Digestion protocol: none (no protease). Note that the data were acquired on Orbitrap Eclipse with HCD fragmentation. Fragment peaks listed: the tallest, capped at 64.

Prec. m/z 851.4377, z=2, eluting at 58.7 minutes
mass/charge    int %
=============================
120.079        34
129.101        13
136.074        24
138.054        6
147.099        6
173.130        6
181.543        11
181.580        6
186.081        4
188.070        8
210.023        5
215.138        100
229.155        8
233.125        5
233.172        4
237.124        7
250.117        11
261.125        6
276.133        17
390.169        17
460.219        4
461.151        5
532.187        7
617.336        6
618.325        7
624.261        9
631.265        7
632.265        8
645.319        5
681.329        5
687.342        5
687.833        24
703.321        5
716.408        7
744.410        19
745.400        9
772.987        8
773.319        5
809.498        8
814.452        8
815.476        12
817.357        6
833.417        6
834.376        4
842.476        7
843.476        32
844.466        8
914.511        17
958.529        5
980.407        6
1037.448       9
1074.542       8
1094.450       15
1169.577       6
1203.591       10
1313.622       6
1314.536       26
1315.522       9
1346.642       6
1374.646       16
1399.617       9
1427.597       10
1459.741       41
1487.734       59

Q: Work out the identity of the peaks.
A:
y2: 215.14
b3: 276.13
b7: 744.41
b8: 843.48
b9: 914.51
b10: 1074.54
b11: 1203.59
b13: 1374.65
b13^2: 687.83
b14: 1487.73
a14: 1459.74
imm F: 120.08

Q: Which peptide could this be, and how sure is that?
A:
#1 AGFRNVVVAC[+57.0215]ENGLPV (99%)

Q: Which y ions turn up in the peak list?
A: y2.